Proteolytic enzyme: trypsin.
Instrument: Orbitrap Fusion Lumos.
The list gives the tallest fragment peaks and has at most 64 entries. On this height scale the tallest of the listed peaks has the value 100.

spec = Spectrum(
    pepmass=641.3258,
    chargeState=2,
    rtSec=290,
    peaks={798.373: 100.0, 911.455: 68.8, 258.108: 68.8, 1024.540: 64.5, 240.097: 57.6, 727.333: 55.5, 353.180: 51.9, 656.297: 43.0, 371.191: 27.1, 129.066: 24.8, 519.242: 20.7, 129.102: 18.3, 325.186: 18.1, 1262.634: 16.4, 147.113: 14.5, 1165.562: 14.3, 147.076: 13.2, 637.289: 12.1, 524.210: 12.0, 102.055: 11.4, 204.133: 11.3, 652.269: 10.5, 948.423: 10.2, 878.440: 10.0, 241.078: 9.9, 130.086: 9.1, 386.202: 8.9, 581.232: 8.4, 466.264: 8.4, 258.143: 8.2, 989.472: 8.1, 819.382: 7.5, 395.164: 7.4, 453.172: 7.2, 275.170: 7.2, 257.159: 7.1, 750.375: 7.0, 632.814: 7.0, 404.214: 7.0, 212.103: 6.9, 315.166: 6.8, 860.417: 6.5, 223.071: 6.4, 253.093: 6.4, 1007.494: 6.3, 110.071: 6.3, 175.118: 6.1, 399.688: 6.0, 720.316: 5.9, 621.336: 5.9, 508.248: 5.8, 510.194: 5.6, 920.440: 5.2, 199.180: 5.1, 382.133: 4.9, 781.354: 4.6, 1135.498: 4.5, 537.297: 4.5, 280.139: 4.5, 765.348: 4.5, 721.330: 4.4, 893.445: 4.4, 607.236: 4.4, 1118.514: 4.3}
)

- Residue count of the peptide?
  Number of residues: 11.

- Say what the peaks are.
  - a1, 102.055
- immonium H, 110.071
- y1-H2O, 129.102
- y1-NH3, 130.086
- y1, 147.113
- b2-H2O, 240.097
- b2-NH3, 241.078
- internal HD, 253.093
- y2-H2O, 257.159
- b2, 258.108
- y2-NH3, 258.143
- y2, 275.170
- internal AAH, 280.139
- b3-H2O, 353.180
- b3, 371.191
- internal HDE, 382.133
- y3-H2O, 386.202
- internal AAHD, 395.164
- y7++, 399.688
- y3, 404.214
- internal AHDE, 453.172
- b4-H2O, 466.264
- internal HDEQ, 510.194
- y4, 519.242
- b5-H2O, 537.297
- precursor-NH3++, 632.814
- y5, 656.297
- y6, 727.333
- y7-NH3, 781.354
- y7, 798.373
- b8-H2O, 860.417
- b8, 878.440
- y8-H2O, 893.445
- y8, 911.455
- b9-H2O, 989.472
- y9, 1024.540
- b10-NH3, 1118.514

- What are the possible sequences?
  EQLLAAHDEQK (confidence 0.99)

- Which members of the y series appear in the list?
  y1, y2, y3, y4, y5, y6, y7, y8 and y9.